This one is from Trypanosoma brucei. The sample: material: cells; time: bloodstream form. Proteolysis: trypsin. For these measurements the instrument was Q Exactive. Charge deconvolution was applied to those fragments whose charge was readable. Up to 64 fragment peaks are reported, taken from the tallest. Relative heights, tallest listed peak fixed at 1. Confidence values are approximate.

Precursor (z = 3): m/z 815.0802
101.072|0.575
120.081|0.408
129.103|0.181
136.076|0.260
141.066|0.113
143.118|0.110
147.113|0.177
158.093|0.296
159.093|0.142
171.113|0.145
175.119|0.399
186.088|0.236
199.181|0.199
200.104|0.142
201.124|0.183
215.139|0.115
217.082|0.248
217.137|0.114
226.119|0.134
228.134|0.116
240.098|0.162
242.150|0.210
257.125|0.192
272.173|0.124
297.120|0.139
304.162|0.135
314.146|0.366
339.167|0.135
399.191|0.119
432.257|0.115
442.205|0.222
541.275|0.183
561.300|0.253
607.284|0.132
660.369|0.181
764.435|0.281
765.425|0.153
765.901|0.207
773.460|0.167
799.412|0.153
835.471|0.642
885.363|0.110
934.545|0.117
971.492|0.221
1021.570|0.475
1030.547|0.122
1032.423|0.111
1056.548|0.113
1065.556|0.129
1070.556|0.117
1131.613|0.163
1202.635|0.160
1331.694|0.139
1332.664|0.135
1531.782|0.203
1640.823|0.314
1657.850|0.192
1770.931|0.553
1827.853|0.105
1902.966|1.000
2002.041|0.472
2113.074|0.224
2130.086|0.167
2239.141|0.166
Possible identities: {"NAQQVMLQAQEATQ[Deamidated]QLVEKER": 0.50, "NAQQVMLQAQEATQQ[Deamidated]LVEKER": 0.50}
Protein match: Kinesin-like protein (Tb10.61.1750, Q388B7)
Location: 295-315
Measured neutral mass: 2442.219 Da
Fragment matches under the best match: immonium Q at 101.072; a2 at 158.093; y1 at 175.119; b2 at 186.088; int(AQ) at 200.104; int(QV) at 228.134; int(LQ) at 242.150; int(QQ) at 257.125; b3-NH3 at 297.120; y2 at 304.162; b3 at 314.146; y3 at 432.257; b4 at 442.205; b5 at 541.275; y4 at 561.300; y5 at 660.369; y13++ at 765.901; y6 at 773.460; y8 at 1030.547; y18-H2O++ at 1056.548; y18++ at 1065.556; b19++ at 1070.556; y9 at 1131.613; y10 at 1202.635; y11 at 1331.694; y14-H2O at 1640.823; y16 at 1902.966; y17 at 2002.041; y18-NH3 at 2113.074; y18 at 2130.086